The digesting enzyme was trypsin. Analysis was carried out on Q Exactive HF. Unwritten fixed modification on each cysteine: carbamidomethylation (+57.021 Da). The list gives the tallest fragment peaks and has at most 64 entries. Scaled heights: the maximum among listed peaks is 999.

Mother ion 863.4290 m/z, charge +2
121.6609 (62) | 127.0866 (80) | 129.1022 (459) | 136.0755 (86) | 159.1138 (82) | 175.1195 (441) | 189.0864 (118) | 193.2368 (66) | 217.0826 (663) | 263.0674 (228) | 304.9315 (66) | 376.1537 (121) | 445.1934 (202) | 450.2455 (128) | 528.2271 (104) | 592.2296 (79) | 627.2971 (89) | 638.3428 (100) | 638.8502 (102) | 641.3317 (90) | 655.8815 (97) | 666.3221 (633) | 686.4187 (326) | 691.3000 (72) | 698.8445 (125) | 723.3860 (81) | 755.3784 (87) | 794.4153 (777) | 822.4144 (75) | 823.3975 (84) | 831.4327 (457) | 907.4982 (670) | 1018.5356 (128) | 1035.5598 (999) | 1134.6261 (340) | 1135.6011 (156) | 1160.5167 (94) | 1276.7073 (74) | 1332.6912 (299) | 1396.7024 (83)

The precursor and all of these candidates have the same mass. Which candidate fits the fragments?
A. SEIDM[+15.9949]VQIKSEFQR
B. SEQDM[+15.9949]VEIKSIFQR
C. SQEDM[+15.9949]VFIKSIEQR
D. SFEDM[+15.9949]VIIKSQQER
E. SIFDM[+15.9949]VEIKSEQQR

Which one? A, SEIDM[+15.9949]VQIKSEFQR.

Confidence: 0.99
Ion assignments: y1 at 175.1195, a2 at 189.0864, b2 at 217.0826, internal-DM[+15.9949] at 263.0674, internal-IDM[+15.9949] at 376.1537, b4 at 445.1934, y3 at 450.2455, b5-CH4SO at 528.2271, b5 at 592.2296, b6-CH4SO at 627.2971, y10^2 at 641.3317, y5 at 666.3221, b6 at 691.3000, y11^2 at 698.8445, y6 at 794.4153, precursor-CH4SO^2 at 831.4327, y7 at 907.4982, y8-NH3 at 1018.5356, y8 at 1035.5598, y9 at 1134.6261, y11-CH4SO at 1332.6912, y11 at 1396.7024